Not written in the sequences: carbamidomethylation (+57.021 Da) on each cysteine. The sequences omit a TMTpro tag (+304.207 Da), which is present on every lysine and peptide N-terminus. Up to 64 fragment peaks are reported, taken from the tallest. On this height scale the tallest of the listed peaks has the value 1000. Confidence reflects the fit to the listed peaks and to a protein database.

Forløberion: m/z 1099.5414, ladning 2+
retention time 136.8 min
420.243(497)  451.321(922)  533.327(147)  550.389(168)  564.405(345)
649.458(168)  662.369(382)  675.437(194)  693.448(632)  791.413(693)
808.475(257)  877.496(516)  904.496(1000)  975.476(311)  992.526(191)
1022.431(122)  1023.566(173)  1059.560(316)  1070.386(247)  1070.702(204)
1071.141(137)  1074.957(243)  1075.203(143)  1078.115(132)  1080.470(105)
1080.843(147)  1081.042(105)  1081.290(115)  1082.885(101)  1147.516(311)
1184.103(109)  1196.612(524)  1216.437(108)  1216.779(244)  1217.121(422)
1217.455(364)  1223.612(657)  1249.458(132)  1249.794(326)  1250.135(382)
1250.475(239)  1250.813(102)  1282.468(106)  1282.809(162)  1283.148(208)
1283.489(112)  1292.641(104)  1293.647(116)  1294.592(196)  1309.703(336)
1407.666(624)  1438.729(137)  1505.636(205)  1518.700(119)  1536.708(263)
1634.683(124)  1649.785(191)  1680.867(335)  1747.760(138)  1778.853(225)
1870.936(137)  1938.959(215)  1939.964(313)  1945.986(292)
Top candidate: DLEELFGDS(+79.97)DELK
Estimated confidence: 0.99
Also possible: none found
Modified residues: phosphorylation on S9; Calculated mass: 2197.0689 Da; Intensity explained: 62%; Bond coverage: 11 of 12; Taxon: Plasmodium falciparum; Order not shown by the fragments: G7-D8
Explained peaks: 420.243 -> b1 | 451.321 -> y1 | 533.327 -> b2 | 564.405 -> y2 | 662.369 -> b3 | 675.437 -> y3-18 | 693.448 -> y3 | 791.413 -> b4 | 808.475 -> y4 | 877.496 -> y5-98 | 904.496 -> b5 | 975.476 -> y5 | 992.526 -> y6-98 | 1147.516 -> y7 | 1196.612 -> y8-98 | 1223.612 -> b8 | 1292.641 -> b9-98 | 1293.647 -> b9-98+i | 1294.592 -> y8 | 1309.703 -> y9-98 | 1407.666 -> y9 | 1438.729 -> y10-98 | 1505.636 -> b10 | 1518.700 -> y10-18 | 1536.708 -> y10 | 1634.683 -> b11 | 1649.785 -> b12-98 | 1680.867 -> y12-98 | 1747.760 -> b12 | 1778.853 -> y12

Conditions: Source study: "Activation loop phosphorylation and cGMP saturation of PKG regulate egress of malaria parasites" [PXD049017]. Species sampled: Plasmodium falciparum 3D7. Recorded for this sample: strain: 3D7; material: schizonts; treatment: compound 2 for 2 h then washout for 15 min; extract: phosphopeptides (SMOAC TiO2 and Fe-NTA), high pH reversed-phase fraction; tmt mix: PKG-GFP control, pkg T695A and pkg T695E lines (rapamycin treated), 3 biological x 2 technical replicates; fraction: 4. Proteins were proteolysed with trypsin. Which instrument and fragmentation? Orbitrap Eclipse and CID.